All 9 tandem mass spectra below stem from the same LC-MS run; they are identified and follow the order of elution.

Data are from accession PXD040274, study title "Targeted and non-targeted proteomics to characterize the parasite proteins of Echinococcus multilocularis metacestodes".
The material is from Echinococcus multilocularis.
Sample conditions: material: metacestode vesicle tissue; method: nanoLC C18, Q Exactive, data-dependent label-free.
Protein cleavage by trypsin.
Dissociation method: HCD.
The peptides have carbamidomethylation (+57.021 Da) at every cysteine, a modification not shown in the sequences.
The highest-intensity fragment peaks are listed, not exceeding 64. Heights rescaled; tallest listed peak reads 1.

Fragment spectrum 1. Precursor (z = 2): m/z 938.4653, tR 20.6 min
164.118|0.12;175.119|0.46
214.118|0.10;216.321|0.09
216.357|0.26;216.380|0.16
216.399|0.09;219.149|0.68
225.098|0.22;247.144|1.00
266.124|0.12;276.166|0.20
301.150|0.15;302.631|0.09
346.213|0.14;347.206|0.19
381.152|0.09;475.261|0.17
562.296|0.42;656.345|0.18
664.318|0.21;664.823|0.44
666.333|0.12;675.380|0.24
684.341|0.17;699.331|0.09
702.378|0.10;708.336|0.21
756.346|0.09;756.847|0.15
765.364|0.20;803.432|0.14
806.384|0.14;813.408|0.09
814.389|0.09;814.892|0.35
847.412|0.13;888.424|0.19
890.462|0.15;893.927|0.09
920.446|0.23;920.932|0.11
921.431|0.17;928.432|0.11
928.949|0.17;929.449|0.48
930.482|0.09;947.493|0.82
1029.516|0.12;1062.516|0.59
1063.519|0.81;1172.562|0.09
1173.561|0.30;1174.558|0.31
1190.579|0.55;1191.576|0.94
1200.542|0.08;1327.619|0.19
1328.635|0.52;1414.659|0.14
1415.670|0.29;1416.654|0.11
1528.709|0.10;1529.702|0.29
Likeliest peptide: VFVNSHQDGSQLSQATR via the M+2 peak (prob. 99%)
Mods: none | From protein: ATP dependent zinc metalloprotease YME1 (EmuJ_000847400, A0A068YC81) | Taxon: Echinococcus multilocularis
Peak assignments:
164.118|0.12 unknown;175.119|0.46 y1
214.118|0.10 int. VN;216.321|0.09 unknown
216.357|0.26 unknown;216.380|0.16 unknown
216.399|0.09 unknown;219.149|0.68 a2
225.098|0.22 int. SH;247.144|1.00 b2
266.124|0.12 int. HQ;276.166|0.20 y2
301.150|0.15 int. VNS;302.631|0.09 unknown
346.213|0.14 b3;347.206|0.19 y3
381.152|0.09 int. HQD;475.261|0.17 y4
562.296|0.42 y5;656.345|0.18 unknown
664.318|0.21 y12(2+);664.823|0.44 y12(2+) 13C
666.333|0.12 b6-18;675.380|0.24 y6
684.341|0.17 b6;699.331|0.09 y13-17(2+)
702.378|0.10 unknown;708.336|0.21 unknown
756.346|0.09 y14-17(2+);756.847|0.15 y14-17(2+) 13C
765.364|0.20 unknown;803.432|0.14 y7
806.384|0.14 unknown;813.408|0.09 unknown
814.389|0.09 y15(2+);814.892|0.35 y15(2+) 13C
847.412|0.13 unknown;888.424|0.19 unknown
890.462|0.15 y8;893.927|0.09 unknown
920.446|0.23 unknown;920.932|0.11 unknown
921.431|0.17 unknown;928.432|0.11 unknown
928.949|0.17 parent-17(2+);929.449|0.48 parent-17(2+) 13C
930.482|0.09 y9-17;947.493|0.82 y9
1029.516|0.12 unknown;1062.516|0.59 y10
1063.519|0.81 y10 13C;1172.562|0.09 y11-18
1173.561|0.30 y11-17;1174.558|0.31 y11-17 13C
1190.579|0.55 y11;1191.576|0.94 y11 13C
1200.542|0.08 unknown;1327.619|0.19 y12
1328.635|0.52 unknown;1414.659|0.14 y13
1415.670|0.29 y13 13C;1416.654|0.11 unknown
1528.709|0.10 y14;1529.702|0.29 y14 13C

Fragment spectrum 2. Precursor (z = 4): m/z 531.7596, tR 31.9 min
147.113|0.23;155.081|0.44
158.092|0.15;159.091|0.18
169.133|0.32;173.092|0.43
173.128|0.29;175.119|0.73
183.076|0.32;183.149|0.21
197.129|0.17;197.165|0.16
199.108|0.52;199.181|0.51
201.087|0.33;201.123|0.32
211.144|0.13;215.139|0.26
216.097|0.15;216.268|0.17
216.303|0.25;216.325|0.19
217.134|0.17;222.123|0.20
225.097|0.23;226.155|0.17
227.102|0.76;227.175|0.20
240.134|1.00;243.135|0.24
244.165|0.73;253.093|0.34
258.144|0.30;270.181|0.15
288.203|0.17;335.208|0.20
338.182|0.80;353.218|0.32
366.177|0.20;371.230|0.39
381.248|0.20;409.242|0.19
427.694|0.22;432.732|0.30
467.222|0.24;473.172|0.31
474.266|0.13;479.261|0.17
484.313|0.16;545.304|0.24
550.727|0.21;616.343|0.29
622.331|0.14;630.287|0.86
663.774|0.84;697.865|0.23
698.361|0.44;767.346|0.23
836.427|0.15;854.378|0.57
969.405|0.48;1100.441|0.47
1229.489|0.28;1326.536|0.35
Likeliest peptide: EALIEKLPEMDSHYEYR via the M+1 peak (prob. 99%)
Mods: none | From protein: Armadillo type fold (EmuJ_000222600, A0A087W110) | Taxon: Echinococcus multilocularis
Peak assignments:
147.113|0.23 unknown;155.081|0.44 unknown
158.092|0.15 y1-17;159.091|0.18 unknown
169.133|0.32 unknown;173.092|0.43 a2
173.128|0.29 unknown;175.119|0.73 y1
183.076|0.32 b2-18;183.149|0.21 unknown
197.129|0.17 unknown;197.165|0.16 unknown
199.108|0.52 unknown;199.181|0.51 unknown
201.087|0.33 b2;201.123|0.32 unknown
211.144|0.13 unknown;215.139|0.26 unknown
216.097|0.15 unknown;216.268|0.17 unknown
216.303|0.25 unknown;216.325|0.19 unknown
217.134|0.17 unknown;222.123|0.20 unknown
225.097|0.23 unknown;226.155|0.17 unknown
227.102|0.76 unknown;227.175|0.20 unknown
240.134|1.00 unknown;243.135|0.24 unknown
244.165|0.73 unknown;253.093|0.34 unknown
258.144|0.30 unknown;270.181|0.15 unknown
288.203|0.17 unknown;335.208|0.20 unknown
338.182|0.80 y2;353.218|0.32 int. IEK-18
366.177|0.20 unknown;371.230|0.39 int. IEK
381.248|0.20 unknown;409.242|0.19 b4-18
427.694|0.22 y6(2+);432.732|0.30 unknown
467.222|0.24 y3;473.172|0.31 int. PEMD
474.266|0.13 unknown;479.261|0.17 unknown
484.313|0.16 int. LIEK;545.304|0.24 unknown
550.727|0.21 y8(2+);616.343|0.29 unknown
622.331|0.14 unknown;630.287|0.86 y4
663.774|0.84 y10(2+);697.865|0.23 unknown
698.361|0.44 unknown;767.346|0.23 y5
836.427|0.15 unknown;854.378|0.57 y6
969.405|0.48 y7;1100.441|0.47 y8
1229.489|0.28 y9;1326.536|0.35 y10

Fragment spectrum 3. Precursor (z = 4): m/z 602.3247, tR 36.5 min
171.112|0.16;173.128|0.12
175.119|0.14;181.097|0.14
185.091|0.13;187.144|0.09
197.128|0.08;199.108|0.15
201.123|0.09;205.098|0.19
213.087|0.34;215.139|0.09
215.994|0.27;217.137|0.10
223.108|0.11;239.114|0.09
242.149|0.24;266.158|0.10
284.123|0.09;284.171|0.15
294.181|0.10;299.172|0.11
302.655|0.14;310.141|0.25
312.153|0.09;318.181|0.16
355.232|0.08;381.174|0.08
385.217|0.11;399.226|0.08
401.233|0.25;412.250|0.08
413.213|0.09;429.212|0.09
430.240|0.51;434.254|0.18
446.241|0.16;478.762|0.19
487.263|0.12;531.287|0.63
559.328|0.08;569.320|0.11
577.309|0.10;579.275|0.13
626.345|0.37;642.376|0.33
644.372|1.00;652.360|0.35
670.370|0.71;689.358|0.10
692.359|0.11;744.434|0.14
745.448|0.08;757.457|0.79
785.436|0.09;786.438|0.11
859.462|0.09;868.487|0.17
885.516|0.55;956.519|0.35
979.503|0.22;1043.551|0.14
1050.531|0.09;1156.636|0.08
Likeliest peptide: MLRPATPPDAPTLSPDVLFTHK via the M+2 peak (prob. 99%)
Mods: none | From protein: Fragile X mental retardation syndrome (EmuJ_000524600, A0A068Y0H2) | Taxon: Echinococcus multilocularis
Peak assignments:
171.112|0.16 unknown;173.128|0.12 unknown
175.119|0.14 unknown;181.097|0.14 unknown
185.091|0.13 unknown;187.144|0.09 unknown
197.128|0.08 unknown;199.108|0.15 unknown
201.123|0.09 b3(2+);205.098|0.19 unknown
213.087|0.34 unknown;215.139|0.09 unknown
215.994|0.27 unknown;217.137|0.10 a2
223.108|0.11 unknown;239.114|0.09 unknown
242.149|0.24 unknown;266.158|0.10 y2-18
284.123|0.09 int. PDA;284.171|0.15 y2
294.181|0.10 unknown;299.172|0.11 unknown
302.655|0.14 unknown;310.141|0.25 int. PPD
312.153|0.09 int. PDV;318.181|0.16 unknown
355.232|0.08 unknown;381.174|0.08 int. PPDA
385.217|0.11 y3;399.226|0.08 int. PTLS
401.233|0.25 b3;412.250|0.08 unknown
413.213|0.09 unknown;429.212|0.09 unknown
430.240|0.51 y7(2+);434.254|0.18 unknown
446.241|0.16 unknown;478.762|0.19 y8(2+)
487.263|0.12 unknown;531.287|0.63 unknown
559.328|0.08 unknown;569.320|0.11 b5
577.309|0.10 unknown;579.275|0.13 int. PATPPD
626.345|0.37 unknown;642.376|0.33 a6
644.372|1.00 unknown;652.360|0.35 b6-18
670.370|0.71 b6;689.358|0.10 unknown
692.359|0.11 unknown;744.434|0.14 y6
745.448|0.08 unknown;757.457|0.79 unknown
785.436|0.09 unknown;786.438|0.11 unknown
859.462|0.09 y7;868.487|0.17 unknown
885.516|0.55 unknown;956.519|0.35 y8
979.503|0.22 b9;1043.551|0.14 y9
1050.531|0.09 b10;1156.636|0.08 y10

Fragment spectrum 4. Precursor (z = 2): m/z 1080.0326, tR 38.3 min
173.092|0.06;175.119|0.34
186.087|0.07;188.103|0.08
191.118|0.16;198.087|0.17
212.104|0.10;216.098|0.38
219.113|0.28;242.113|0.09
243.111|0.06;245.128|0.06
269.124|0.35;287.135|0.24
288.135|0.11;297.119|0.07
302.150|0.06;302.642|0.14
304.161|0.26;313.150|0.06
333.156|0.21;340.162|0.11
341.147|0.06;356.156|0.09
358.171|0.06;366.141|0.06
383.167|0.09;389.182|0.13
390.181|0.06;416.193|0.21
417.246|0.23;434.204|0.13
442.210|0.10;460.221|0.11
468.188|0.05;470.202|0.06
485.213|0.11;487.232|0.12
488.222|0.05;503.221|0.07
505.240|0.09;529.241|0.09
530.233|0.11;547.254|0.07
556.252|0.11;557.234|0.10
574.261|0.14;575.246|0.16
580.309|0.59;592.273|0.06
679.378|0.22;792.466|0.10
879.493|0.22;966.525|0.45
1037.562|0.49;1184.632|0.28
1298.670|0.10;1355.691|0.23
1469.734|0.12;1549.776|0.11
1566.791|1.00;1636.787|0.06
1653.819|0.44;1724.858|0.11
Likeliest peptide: FANTASPNGNFASSLVYIER via the M+1 peak (prob. 99%)
Mods: none | From protein: Expressed conserved protein (EmuJ_000573000, A0A068Y567) | Taxon: Echinococcus multilocularis
Peak assignments:
173.092|0.06 int. TA;175.119|0.34 y1
186.087|0.07 int. AN;188.103|0.08 int. NT-28
191.118|0.16 a2;198.087|0.17 int. NT-18
212.104|0.10 int. PN;216.098|0.38 int. NT
219.113|0.28 b2;242.113|0.09 unknown
243.111|0.06 unknown;245.128|0.06 unknown
269.124|0.35 int. PNG;287.135|0.24 y2-17
288.135|0.11 unknown;297.119|0.07 unknown
302.150|0.06 unknown;302.642|0.14 unknown
304.161|0.26 y2;313.150|0.06 unknown
333.156|0.21 b3;340.162|0.11 unknown
341.147|0.06 unknown;356.156|0.09 int. SPNG
358.171|0.06 int. ANTA;366.141|0.06 unknown
383.167|0.09 int. PNGN;389.182|0.13 unknown
390.181|0.06 unknown;416.193|0.21 b4-18
417.246|0.23 y3;434.204|0.13 b4
442.210|0.10 unknown;460.221|0.11 unknown
468.188|0.05 unknown;470.202|0.06 unknown
485.213|0.11 unknown;487.232|0.12 b5-18
488.222|0.05 unknown;503.221|0.07 unknown
505.240|0.09 b5;529.241|0.09 unknown
530.233|0.11 int. PNGNF;547.254|0.07 unknown
556.252|0.11 unknown;557.234|0.10 unknown
574.261|0.14 b6-18;575.246|0.16 b6-17
580.309|0.59 y4;592.273|0.06 b6
679.378|0.22 y5;792.466|0.10 y6
879.493|0.22 y7;966.525|0.45 y8
1037.562|0.49 y9;1184.632|0.28 y10
1298.670|0.10 y11;1355.691|0.23 y12
1469.734|0.12 y13;1549.776|0.11 y14-17
1566.791|1.00 y14;1636.787|0.06 y15-17
1653.819|0.44 y15;1724.858|0.11 y16

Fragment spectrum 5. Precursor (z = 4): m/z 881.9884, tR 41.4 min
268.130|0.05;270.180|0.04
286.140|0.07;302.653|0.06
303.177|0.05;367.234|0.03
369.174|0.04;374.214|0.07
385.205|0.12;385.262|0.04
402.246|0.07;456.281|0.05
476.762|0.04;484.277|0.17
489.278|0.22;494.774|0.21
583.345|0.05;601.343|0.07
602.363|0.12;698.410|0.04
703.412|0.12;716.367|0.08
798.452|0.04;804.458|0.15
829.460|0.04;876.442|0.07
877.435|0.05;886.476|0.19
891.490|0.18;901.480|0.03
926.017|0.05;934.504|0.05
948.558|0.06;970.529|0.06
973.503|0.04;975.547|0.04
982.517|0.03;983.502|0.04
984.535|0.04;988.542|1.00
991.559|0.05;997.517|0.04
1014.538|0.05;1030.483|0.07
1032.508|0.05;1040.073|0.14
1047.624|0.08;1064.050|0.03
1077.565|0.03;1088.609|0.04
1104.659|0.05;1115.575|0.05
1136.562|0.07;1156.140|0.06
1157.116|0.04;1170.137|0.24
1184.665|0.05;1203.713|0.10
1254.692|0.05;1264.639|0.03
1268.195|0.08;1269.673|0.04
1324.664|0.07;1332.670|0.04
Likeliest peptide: VLTALEALHVGVPYIHHVEPYPVPSTTISGVAR via the M+2 peak (prob. 99%)
Mods: none | From protein: Microtubule associated protein 1A (EmuJ_000733000, A0A068Y5F7) | Taxon: Echinococcus multilocularis
Peak assignments:
268.130|0.05 int. PST-18;270.180|0.04 unknown
286.140|0.07 int. PST;302.653|0.06 unknown
303.177|0.05 unknown;367.234|0.03 b4-18
369.174|0.04 unknown;374.214|0.07 unknown
385.205|0.12 unknown;385.262|0.04 unknown
402.246|0.07 y4;456.281|0.05 unknown
476.762|0.04 unknown;484.277|0.17 unknown
489.278|0.22 y5;494.774|0.21 y10(2+)
583.345|0.05 unknown;601.343|0.07 unknown
602.363|0.12 y6;698.410|0.04 b7
703.412|0.12 y7;716.367|0.08 unknown
798.452|0.04 unknown;804.458|0.15 y8
829.460|0.04 unknown;876.442|0.07 unknown
877.435|0.05 unknown;886.476|0.19 unknown
891.490|0.18 y9;901.480|0.03 unknown
926.017|0.05 b17(2+);934.504|0.05 unknown
948.558|0.06 b9;970.529|0.06 y10-18
973.503|0.04 unknown;975.547|0.04 b18(2+)
982.517|0.03 unknown;983.502|0.04 unknown
984.535|0.04 unknown;988.542|1.00 y10
991.559|0.05 unknown;997.517|0.04 unknown
1014.538|0.05 unknown;1030.483|0.07 unknown
1032.508|0.05 unknown;1040.073|0.14 b19(2+)
1047.624|0.08 b10;1064.050|0.03 unknown
1077.565|0.03 unknown;1088.609|0.04 b20(2+)
1104.659|0.05 unknown;1115.575|0.05 unknown
1136.562|0.07 unknown;1156.140|0.06 unknown
1157.116|0.04 unknown;1170.137|0.24 b21(2+)
1184.665|0.05 y12;1203.713|0.10 b12
1254.692|0.05 unknown;1264.639|0.03 unknown
1268.195|0.08 b23(2+);1269.673|0.04 unknown
1324.664|0.07 unknown;1332.670|0.04 unknown

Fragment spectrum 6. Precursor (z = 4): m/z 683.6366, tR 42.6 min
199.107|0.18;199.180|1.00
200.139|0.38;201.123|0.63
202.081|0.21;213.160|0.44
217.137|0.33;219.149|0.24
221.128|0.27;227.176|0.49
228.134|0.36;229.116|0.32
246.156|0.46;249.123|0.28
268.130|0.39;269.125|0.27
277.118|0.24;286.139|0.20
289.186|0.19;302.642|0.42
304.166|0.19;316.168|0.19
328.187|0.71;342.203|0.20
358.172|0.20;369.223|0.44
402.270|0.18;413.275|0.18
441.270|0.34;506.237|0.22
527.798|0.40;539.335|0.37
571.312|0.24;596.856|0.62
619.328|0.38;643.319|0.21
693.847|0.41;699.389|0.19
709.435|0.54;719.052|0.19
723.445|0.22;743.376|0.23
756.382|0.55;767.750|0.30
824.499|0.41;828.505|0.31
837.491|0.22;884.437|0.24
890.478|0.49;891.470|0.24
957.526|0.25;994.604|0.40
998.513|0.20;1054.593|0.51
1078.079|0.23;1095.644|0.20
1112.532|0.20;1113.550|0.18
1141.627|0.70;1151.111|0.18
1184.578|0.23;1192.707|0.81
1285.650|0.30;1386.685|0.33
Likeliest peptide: VLDLINSGVNINATNPTGLTALHLAAK via the M+1 peak (prob. 85%); anything else (prob. 15%)
Mods: none | From protein: Ankyrin (A0A068Y9K1) | Taxon: Echinococcus multilocularis
Peak assignments:
199.107|0.18 unknown;199.180|1.00 unknown
200.139|0.38 y2-18;201.123|0.63 y2-17
202.081|0.21 unknown;213.160|0.44 b2
217.137|0.33 unknown;219.149|0.24 unknown
221.128|0.27 unknown;227.176|0.49 unknown
228.134|0.36 unknown;229.116|0.32 unknown
246.156|0.46 unknown;249.123|0.28 unknown
268.130|0.39 unknown;269.125|0.27 unknown
277.118|0.24 unknown;286.139|0.20 unknown
289.186|0.19 y3;302.642|0.42 unknown
304.166|0.19 unknown;316.168|0.19 unknown
328.187|0.71 b3;342.203|0.20 int. LDL
358.172|0.20 int. NSGV;369.223|0.44 unknown
402.270|0.18 y4;413.275|0.18 a4
441.270|0.34 b4;506.237|0.22 unknown
527.798|0.40 unknown;539.335|0.37 y5
571.312|0.24 unknown;596.856|0.62 y12(2+)
619.328|0.38 unknown;643.319|0.21 unknown
693.847|0.41 unknown;699.389|0.19 unknown
709.435|0.54 unknown;719.052|0.19 unknown
723.445|0.22 y7;743.376|0.23 unknown
756.382|0.55 unknown;767.750|0.30 unknown
824.499|0.41 y8;828.505|0.31 unknown
837.491|0.22 unknown;884.437|0.24 unknown
890.478|0.49 unknown;891.470|0.24 unknown
957.526|0.25 unknown;994.604|0.40 y10
998.513|0.20 unknown;1054.593|0.51 unknown
1078.079|0.23 unknown;1095.644|0.20 y11
1112.532|0.20 unknown;1113.550|0.18 unknown
1141.627|0.70 unknown;1151.111|0.18 unknown
1184.578|0.23 unknown;1192.707|0.81 y12
1285.650|0.30 unknown;1386.685|0.33 unknown

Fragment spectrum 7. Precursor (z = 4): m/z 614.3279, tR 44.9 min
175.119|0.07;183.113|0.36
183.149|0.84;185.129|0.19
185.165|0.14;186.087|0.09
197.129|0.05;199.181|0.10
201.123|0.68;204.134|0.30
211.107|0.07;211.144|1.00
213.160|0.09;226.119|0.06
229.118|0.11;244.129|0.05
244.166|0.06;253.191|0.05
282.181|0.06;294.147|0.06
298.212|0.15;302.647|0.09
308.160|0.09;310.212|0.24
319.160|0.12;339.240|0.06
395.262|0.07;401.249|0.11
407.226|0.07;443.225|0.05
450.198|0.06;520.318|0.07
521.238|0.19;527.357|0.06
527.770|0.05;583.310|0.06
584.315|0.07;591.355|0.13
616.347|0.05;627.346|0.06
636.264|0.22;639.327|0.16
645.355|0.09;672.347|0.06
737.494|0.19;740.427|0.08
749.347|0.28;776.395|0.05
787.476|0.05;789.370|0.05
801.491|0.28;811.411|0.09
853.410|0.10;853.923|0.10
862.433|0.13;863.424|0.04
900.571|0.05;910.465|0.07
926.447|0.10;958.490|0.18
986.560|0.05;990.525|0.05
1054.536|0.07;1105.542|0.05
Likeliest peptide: EVPLVPLKEDEVDKIIDAMDGK via the M+1 peak (prob. 99%)
Mods: none | From protein: Nuclear protein localization protein 4 (EmuJ_001148600, A0A068YNU7) | Taxon: Echinococcus multilocularis
Peak assignments:
175.119|0.07 unknown;183.113|0.36 unknown
183.149|0.84 unknown;185.129|0.19 unknown
185.165|0.14 unknown;186.087|0.09 unknown
197.129|0.05 unknown;199.181|0.10 unknown
201.123|0.68 a2;204.134|0.30 y2
211.107|0.07 b2-18;211.144|1.00 unknown
213.160|0.09 unknown;226.119|0.06 unknown
229.118|0.11 b2;244.129|0.05 unknown
244.166|0.06 unknown;253.191|0.05 unknown
282.181|0.06 unknown;294.147|0.06 unknown
298.212|0.15 unknown;302.647|0.09 unknown
308.160|0.09 b3-18;310.212|0.24 int. VPL
319.160|0.12 y3;339.240|0.06 int. PLK
395.262|0.07 unknown;401.249|0.11 unknown
407.226|0.07 unknown;443.225|0.05 unknown
450.198|0.06 y4;520.318|0.07 b5-18
521.238|0.19 y5;527.357|0.06 unknown
527.770|0.05 unknown;583.310|0.06 int. PLKED
584.315|0.07 int. PLKED 13C;591.355|0.13 unknown
616.347|0.05 unknown;627.346|0.06 unknown
636.264|0.22 y6;639.327|0.16 y17(3+)
645.355|0.09 unknown;672.347|0.06 y18(3+)
737.494|0.19 unknown;740.427|0.08 unknown
749.347|0.28 y7;776.395|0.05 unknown
787.476|0.05 unknown;789.370|0.05 y14(2+)
801.491|0.28 unknown;811.411|0.09 unknown
853.410|0.10 y15(2+);853.923|0.10 unknown
862.433|0.13 y8;863.424|0.04 unknown
900.571|0.05 unknown;910.465|0.07 unknown
926.447|0.10 unknown;958.490|0.18 y17(2+)
986.560|0.05 unknown;990.525|0.05 y9
1054.536|0.07 unknown;1105.542|0.05 y10

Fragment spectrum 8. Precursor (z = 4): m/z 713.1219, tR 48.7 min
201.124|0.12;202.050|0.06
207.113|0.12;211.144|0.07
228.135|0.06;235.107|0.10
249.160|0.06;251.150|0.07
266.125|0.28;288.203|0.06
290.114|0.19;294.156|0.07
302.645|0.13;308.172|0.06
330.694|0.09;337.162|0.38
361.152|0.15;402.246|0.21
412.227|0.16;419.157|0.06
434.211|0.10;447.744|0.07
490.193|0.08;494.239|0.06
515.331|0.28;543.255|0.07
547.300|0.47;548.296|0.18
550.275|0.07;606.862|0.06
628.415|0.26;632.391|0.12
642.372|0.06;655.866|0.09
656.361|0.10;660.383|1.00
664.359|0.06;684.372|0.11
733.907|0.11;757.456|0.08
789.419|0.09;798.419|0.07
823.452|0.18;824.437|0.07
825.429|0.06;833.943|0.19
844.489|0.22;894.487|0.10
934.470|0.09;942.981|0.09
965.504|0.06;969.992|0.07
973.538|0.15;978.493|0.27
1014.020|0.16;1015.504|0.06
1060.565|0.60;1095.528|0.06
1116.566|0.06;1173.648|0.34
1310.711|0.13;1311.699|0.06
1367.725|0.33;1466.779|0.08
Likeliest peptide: GHAAPILYAAW[+31.9898]AEVGHLSESELLNLR (prob. 90%)
Mods: dioxidation on W11 | Mass error: +2.7 ppm
Peak assignments:
201.124|0.12 int. LS;202.050|0.06 unknown
207.113|0.12 int. YA-28;211.144|0.07 int. PI
228.135|0.06 int. LN;235.107|0.10 int. YA
249.160|0.06 unknown;251.150|0.07 int. HL
266.125|0.28 b3;288.203|0.06 y2
290.114|0.19 int. AW[+31.9898];294.156|0.07 int. VGH
302.645|0.13 unknown;308.172|0.06 int. GHL
330.694|0.09 b7(2+);337.162|0.38 b4
361.152|0.15 int. AAW[+31.9898];402.246|0.21 y3
412.227|0.16 b8(2+);419.157|0.06 int. W[+31.9898]AE
434.211|0.10 b5;447.744|0.07 b9(2+)
490.193|0.08 int. AW[+31.9898]AE;494.239|0.06 unknown
515.331|0.28 y4;543.255|0.07 unknown
547.300|0.47 b6;548.296|0.18 unknown
550.275|0.07 unknown;606.862|0.06 unknown
628.415|0.26 y5;632.391|0.12 a7
642.372|0.06 b7-18;655.866|0.09 y11(2+)
656.361|0.10 unknown;660.383|1.00 b7
664.359|0.06 unknown;684.372|0.11 y12(2+)
733.907|0.11 y13(2+);757.456|0.08 y6
789.419|0.09 y14-18(2+);798.419|0.07 y14(2+)
823.452|0.18 b8;824.437|0.07 unknown
825.429|0.06 y15-17(2+);833.943|0.19 y15(2+)
844.489|0.22 y7;894.487|0.10 b9
934.470|0.09 y16-17(2+);942.981|0.09 y16(2+)
965.504|0.06 b10;969.992|0.07 y17-17(2+)
973.538|0.15 y8;978.493|0.27 y17(2+)
1014.020|0.16 y18(2+);1015.504|0.06 unknown
1060.565|0.60 y9;1095.528|0.06 y19(2+)
1116.566|0.06 unknown;1173.648|0.34 y10
1310.711|0.13 y11;1311.699|0.06 unknown
1367.725|0.33 y12;1466.779|0.08 y13

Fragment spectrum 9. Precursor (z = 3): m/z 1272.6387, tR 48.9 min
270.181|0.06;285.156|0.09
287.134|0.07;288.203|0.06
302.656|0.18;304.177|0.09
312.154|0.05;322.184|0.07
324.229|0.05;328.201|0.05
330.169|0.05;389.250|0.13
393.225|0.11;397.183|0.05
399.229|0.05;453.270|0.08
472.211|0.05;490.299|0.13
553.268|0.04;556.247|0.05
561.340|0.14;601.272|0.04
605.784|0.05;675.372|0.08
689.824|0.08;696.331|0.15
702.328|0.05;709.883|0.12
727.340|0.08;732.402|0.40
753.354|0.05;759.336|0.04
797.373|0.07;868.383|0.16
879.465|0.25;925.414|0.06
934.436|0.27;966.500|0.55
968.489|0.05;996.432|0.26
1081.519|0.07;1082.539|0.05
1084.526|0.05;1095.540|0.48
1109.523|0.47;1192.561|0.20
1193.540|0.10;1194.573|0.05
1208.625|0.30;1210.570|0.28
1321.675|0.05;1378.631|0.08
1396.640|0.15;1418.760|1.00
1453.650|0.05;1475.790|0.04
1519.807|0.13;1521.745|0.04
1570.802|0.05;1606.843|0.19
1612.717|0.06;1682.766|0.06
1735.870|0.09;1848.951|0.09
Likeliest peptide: HLAASSEGDQITWGSAAQGVLESTPLLESFGNATTLR via the M+1 peak (prob. 99%)
Mods: none | From protein: Myosin XV (EmuJ_001038000, A0A068YKH5) | Taxon: Echinococcus multilocularis
Peak assignments:
270.181|0.06 int. GVL;285.156|0.09 int. QGV
287.134|0.07 int. NAT;288.203|0.06 y2
302.656|0.18 unknown;304.177|0.09 b3-18
312.154|0.05 unknown;322.184|0.07 b3
324.229|0.05 int. PLL;328.201|0.05 unknown
330.169|0.05 unknown;389.250|0.13 y3
393.225|0.11 b4;397.183|0.05 unknown
399.229|0.05 unknown;453.270|0.08 int. PLLE
472.211|0.05 unknown;490.299|0.13 y4
553.268|0.04 unknown;556.247|0.05 unknown
561.340|0.14 y5;601.272|0.04 unknown
605.784|0.05 b12(2+);675.372|0.08 y6
689.824|0.08 b13-18(2+);696.331|0.15 b7
702.328|0.05 unknown;709.883|0.12 y13(2+)
727.340|0.08 b14(2+);732.402|0.40 y7
753.354|0.05 b8;759.336|0.04 unknown
797.373|0.07 b16-18(2+);868.383|0.16 b9
879.465|0.25 y8;925.414|0.06 b19-18(2+)
934.436|0.27 b19(2+);966.500|0.55 y9
968.489|0.05 unknown;996.432|0.26 b10
1081.519|0.07 a11;1082.539|0.05 unknown
1084.526|0.05 unknown;1095.540|0.48 y10
1109.523|0.47 b11;1192.561|0.20 b12-18
1193.540|0.10 b12-17;1194.573|0.05 unknown
1208.625|0.30 y11;1210.570|0.28 b12
1321.675|0.05 unknown;1378.631|0.08 b13-18
1396.640|0.15 b13;1418.760|1.00 y13
1453.650|0.05 b14;1475.790|0.04 unknown
1519.807|0.13 y14;1521.745|0.04 unknown
1570.802|0.05 unknown;1606.843|0.19 y15
1612.717|0.06 unknown;1682.766|0.06 b17
1735.870|0.09 y16;1848.951|0.09 y17